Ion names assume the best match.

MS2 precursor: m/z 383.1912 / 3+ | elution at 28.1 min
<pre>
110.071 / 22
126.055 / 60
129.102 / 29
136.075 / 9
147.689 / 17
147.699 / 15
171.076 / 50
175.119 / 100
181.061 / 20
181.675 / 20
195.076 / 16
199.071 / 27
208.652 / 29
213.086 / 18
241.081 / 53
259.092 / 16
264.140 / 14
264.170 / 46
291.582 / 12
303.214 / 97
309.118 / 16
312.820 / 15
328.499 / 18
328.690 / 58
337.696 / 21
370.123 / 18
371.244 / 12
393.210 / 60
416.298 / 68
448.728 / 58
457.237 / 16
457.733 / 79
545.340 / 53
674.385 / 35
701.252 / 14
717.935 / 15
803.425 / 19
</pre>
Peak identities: {"175.119": "y1", "303.214": "y2", "416.298": "y3", "208.652": "y3²⁺", "545.340": "y4", "674.385": "y5", "337.696": "y5²⁺", "803.425": "y6", "264.170": "y4-H2O²⁺", "328.690": "y5-H2O²⁺", "393.210": "y6-H2O²⁺", "457.237": "y7-H2O²⁺", "457.733": "y7-NH3²⁺", "199.071": "b2-H2O", "241.081": "internal EE-H2O", "259.092": "internal EE"}
Top hit: ESQEEEIKR
Assignment confidence: 0.99
Other candidates: none found
Mods: none
Formula: C46H78N14O20
Theoretical neutral mass: 1146.5517 Da
Residues whose order the peaks leave open: E1-Q3

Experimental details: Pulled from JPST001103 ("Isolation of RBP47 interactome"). Taxonomy: Arabidopsis thaliana. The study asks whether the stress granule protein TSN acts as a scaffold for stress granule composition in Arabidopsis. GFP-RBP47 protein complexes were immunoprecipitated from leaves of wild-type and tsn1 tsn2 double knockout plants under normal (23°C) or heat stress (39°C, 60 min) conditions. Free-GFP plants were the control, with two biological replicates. Sample conditions: material: leaf; extract: anti-GFP immunoprecipitate, on-bead tryptic digest. The protease here was trypsin. The instrument was LTQ Orbitrap.